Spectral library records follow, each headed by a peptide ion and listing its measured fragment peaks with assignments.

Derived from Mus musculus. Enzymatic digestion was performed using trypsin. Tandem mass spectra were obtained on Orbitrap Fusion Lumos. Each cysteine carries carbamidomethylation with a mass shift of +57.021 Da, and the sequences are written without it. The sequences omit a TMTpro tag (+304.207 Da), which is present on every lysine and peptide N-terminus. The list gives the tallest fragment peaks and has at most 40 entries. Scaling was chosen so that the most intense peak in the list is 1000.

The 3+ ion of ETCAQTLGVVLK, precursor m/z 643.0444
BEGIN PEAKS
110.071 130
120.081 183
136.076 138
159.091 71
175.119 78
212.103 129
213.087 89
230.170 216
249.123 84
295.193 158
305.214 348 [tag ion]
323.225 155
338.185 133
339.166 89
388.098 74
388.288 202
418.298 129
434.257 136 [b1]
451.320 1000 [y1]
461.304 79
520.305 191
531.782 116
535.305 119 [b2]
564.404 646 [y2]
583.295 77
586.315 114
604.326 187
633.389 157
663.472 378 [y3]
695.335 390 [b3]
766.372 581 [b4]
819.562 157 [y5]
894.430 283 [b5]
977.466 632 [b6-H2O]
995.478 538 [b6]
1045.525 70
1078.712 98
1090.552 72 [b7-H2O]
1147.569 91 [b8-H2O]
1165.584 112 [b8]
END PEAKS
Match probability: 99%